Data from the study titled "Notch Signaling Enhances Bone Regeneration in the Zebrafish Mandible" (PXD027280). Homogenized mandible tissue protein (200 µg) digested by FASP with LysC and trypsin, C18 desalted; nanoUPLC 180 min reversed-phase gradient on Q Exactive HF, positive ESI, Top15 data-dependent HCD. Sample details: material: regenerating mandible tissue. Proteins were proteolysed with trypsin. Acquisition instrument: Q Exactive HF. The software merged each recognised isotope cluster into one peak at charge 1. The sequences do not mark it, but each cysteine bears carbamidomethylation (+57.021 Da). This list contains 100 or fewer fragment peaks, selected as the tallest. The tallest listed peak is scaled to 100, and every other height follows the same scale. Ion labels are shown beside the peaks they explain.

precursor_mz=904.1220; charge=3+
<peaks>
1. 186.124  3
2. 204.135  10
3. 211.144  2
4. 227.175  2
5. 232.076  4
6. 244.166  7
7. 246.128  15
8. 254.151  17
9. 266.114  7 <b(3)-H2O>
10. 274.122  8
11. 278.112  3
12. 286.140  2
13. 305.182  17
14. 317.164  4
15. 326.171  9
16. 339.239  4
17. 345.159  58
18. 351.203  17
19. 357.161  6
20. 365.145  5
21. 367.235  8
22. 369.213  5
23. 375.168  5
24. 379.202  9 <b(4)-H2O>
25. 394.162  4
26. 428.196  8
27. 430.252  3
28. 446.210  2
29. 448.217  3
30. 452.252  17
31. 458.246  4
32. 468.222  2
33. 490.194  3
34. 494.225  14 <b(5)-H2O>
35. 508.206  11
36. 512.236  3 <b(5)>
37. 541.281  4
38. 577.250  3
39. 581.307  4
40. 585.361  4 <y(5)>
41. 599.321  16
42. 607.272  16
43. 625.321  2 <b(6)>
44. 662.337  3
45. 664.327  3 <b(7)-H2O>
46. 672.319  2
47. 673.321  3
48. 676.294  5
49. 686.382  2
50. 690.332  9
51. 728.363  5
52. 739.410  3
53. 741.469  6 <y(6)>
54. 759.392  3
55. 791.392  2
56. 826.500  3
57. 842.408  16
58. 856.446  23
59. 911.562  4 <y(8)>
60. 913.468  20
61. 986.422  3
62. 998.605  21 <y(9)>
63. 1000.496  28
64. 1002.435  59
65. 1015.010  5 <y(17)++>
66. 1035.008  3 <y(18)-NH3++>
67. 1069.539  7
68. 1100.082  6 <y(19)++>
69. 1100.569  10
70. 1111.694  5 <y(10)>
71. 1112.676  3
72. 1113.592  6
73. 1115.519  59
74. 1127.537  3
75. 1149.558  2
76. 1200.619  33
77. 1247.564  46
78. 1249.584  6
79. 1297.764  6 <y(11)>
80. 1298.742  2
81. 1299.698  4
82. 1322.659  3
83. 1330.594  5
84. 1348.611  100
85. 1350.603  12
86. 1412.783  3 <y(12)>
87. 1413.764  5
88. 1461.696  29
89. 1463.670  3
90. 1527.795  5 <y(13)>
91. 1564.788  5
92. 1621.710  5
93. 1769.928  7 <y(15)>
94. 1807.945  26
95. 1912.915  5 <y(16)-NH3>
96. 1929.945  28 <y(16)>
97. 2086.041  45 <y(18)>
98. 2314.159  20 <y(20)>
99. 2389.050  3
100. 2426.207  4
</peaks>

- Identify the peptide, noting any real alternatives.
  {"EGPIDLGVCNQDDWISAVRPVIEK": "near certain"}

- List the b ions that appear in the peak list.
  b5 and b6.

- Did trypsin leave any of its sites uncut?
  Count: 0.